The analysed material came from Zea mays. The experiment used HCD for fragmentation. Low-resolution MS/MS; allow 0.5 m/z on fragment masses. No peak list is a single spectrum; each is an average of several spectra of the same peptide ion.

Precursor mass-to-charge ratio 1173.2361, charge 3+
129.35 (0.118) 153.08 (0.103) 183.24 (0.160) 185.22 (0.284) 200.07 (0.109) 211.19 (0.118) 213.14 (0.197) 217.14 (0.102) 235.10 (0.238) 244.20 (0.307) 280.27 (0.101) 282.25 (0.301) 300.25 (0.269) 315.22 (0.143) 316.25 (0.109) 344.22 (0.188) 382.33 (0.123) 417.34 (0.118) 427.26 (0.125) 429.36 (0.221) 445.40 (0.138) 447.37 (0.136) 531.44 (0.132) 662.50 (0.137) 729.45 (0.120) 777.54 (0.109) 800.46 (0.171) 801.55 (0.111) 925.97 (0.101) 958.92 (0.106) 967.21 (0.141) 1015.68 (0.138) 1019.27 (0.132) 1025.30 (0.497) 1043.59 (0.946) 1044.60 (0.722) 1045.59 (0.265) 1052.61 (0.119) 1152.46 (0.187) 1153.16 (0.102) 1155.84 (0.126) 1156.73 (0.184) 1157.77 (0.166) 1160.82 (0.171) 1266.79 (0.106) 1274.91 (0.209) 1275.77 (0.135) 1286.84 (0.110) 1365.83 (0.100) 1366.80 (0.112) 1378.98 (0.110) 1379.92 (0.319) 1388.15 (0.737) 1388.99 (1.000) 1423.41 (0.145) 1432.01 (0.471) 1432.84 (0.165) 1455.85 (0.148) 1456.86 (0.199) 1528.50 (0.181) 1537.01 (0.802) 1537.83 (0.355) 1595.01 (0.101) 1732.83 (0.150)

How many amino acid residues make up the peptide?
Its length is 33 residues.

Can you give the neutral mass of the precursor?
Take the m/z, subtract 1.00728, multiply what remains by 3, and you get 3516.686 Da.

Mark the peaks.
244.20 is y2 +PK, 315.22 is y3 +A, 531.44 is y5 +SE, 662.50 is y6 +M, 445.40 is y8^2 +LN, 1043.59 is y10 +PG, 1156.73 is y11 +I, 1455.85 is y14 +GLE, 967.21 is y18^2, 1274.91 is y24^2, 1388.15 is y26^2 +PE, 213.14 is b2 +LV, 300.25 is b3 +S, 447.37 is b4 +M[Oxidation], 1286.84 is b24^2, 427.26 is y4-NH3, 282.25 is b3-H2O, 429.36 is b4-H2O, 185.22 is a2, 1044.60 is y10 isotope, 1157.77 is y11 isotope

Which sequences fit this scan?
LVSM[Oxidation]PLSPETQSANNPENHGLEIPGLNMSEAPK - 0.99

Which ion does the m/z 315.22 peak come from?
That peak, m/z 315.22, is y3: the last 3 residues (APK), charge 1+.

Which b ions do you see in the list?
b2, b3, b4 and b24.

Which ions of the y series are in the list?
y2, y3, y5, y6, y8, y10, y11, y14, y18, y24 and y26.